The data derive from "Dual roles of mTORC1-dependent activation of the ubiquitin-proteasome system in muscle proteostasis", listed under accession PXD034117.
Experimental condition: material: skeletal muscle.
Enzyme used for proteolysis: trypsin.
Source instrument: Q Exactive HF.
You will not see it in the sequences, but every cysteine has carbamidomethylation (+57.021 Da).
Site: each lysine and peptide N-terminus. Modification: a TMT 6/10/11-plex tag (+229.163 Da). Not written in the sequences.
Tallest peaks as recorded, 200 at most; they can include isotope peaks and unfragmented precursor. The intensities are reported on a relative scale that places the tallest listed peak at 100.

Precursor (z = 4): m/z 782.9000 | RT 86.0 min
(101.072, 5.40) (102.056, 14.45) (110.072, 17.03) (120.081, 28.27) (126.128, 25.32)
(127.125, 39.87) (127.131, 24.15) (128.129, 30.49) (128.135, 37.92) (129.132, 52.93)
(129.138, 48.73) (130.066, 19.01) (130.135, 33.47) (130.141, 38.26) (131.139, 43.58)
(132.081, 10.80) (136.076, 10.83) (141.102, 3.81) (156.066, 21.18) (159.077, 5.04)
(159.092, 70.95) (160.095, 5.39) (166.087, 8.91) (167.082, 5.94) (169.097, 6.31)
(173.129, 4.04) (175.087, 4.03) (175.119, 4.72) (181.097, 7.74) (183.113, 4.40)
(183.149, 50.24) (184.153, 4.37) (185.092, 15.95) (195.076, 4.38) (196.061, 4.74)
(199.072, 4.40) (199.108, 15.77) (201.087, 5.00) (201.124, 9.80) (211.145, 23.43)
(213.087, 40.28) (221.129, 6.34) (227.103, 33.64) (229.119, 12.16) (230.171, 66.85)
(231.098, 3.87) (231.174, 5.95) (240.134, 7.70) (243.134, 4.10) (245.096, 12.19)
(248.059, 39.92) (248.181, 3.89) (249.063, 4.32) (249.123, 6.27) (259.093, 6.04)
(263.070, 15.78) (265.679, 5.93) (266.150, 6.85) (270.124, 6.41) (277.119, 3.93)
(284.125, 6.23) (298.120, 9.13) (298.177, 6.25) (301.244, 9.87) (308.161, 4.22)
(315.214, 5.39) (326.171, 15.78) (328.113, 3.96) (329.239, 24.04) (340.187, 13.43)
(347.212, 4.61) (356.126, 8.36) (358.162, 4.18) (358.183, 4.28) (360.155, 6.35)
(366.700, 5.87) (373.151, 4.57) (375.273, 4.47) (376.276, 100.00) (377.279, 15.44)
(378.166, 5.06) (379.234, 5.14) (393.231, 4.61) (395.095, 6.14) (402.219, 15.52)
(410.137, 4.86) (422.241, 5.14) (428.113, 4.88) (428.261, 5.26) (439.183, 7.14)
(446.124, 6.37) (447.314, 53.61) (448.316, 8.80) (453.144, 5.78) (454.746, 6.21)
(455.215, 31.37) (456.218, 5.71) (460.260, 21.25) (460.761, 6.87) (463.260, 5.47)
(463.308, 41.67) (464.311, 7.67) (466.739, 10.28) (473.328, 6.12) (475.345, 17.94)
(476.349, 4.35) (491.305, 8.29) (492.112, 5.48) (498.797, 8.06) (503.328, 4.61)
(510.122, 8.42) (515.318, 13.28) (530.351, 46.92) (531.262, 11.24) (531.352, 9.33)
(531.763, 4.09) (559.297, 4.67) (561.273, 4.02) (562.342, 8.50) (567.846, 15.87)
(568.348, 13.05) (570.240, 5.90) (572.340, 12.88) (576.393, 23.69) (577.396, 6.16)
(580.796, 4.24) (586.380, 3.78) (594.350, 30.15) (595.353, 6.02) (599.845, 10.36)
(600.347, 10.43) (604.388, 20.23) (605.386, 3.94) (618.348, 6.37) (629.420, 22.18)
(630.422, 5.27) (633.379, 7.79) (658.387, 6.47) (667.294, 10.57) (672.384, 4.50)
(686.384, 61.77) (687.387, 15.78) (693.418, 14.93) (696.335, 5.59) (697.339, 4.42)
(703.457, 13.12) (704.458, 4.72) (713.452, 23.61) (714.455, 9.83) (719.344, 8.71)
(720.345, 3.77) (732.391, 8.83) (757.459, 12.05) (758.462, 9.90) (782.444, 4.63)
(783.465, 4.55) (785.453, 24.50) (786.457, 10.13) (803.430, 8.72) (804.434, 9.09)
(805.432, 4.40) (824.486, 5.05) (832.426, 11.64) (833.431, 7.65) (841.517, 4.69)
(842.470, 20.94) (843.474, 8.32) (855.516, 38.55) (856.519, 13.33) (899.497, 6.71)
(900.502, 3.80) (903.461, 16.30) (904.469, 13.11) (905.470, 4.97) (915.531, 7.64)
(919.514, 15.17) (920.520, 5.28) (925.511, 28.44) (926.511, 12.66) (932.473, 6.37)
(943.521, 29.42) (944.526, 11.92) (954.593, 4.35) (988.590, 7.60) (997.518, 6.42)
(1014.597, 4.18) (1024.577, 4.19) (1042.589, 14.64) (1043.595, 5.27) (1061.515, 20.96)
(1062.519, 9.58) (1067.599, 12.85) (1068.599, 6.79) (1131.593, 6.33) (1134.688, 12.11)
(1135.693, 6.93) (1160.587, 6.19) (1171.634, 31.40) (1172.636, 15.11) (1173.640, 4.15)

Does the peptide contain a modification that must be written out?
Yes, this peptide has oxidation on M22.

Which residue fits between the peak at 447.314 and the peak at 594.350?
It works out to 147.036, which fits methionine (M) with oxidation (residue mass 147.035).

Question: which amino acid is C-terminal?
K, lysine.

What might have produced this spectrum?
VWGNVGTVEWADPIEDPDPEVM(ox)AK [0.99]

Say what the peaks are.
imm. E at 102.056, tag reporter at 126.128, tag reporter at 127.125, tag reporter at 127.131, tag reporter at 128.129, tag reporter at 128.135, tag reporter at 129.132, tag reporter at 129.138, tag reporter at 130.135, tag reporter at 130.141, tag reporter at 131.139, imm. W at 159.092, imm. W 13C at 160.095, intact tag at 230.171, intact tag 13C at 231.174, ADP internal at 284.125, a1 at 301.244, y4-64(2+) at 315.214, DPI internal at 326.171, DPD internal at 328.113, b1 at 329.239, PIE internal at 340.187, y4(2+) at 347.212, IED internal at 358.162, WAD internal at 373.151, y1 at 376.276, y1 13C at 377.279, y6-64(2+) at 428.261, PDPE internal at 439.183, y2 at 447.314, y2 13C at 448.316, DPIE internal at 455.215, DPIE internal 13C at 456.218, y6(2+) at 460.260, y6(2+) 13C at 460.761, b2 at 515.318, y3-64 at 530.351, y3-64 13C at 531.352, b3 at 572.340, y3 at 594.350, y3 13C at 595.353, y4-64 at 629.420, y4-64 13C at 630.422, a4 at 658.387, PIEDPD internal at 667.294, b4 at 686.384, b4 13C at 687.387, y4 at 693.418, a5 at 757.459, y5-64 at 758.462, b5 at 785.453, b5 13C at 786.457, b6 at 842.470, b6 13C at 843.474, y6-64 at 855.516, y6-64 13C at 856.519, a7 at 915.531, y6 at 919.514, y6 13C at 920.520, b7-18 at 925.511, b7-18 13C at 926.511, b7 at 943.521, b7 13C at 944.526, a8 at 1014.597, b8-18 at 1024.577, b8 at 1042.589, b8 13C at 1043.595, y8-64 at 1067.599, y8-64 13C at 1068.599, y8 at 1131.593, b9 at 1171.634, b9 13C at 1172.636, b9 13C2 at 1173.640

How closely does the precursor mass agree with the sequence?
Error +4.2 ppm vs. calculated m/z 782.8967.

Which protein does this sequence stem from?
Heterogeneous nuclear ribonucleoprotein Q (Syncrip, Q7TMK9), residues 313 to 336.

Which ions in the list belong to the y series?
y1, y2, y3, y4, y6 and y8.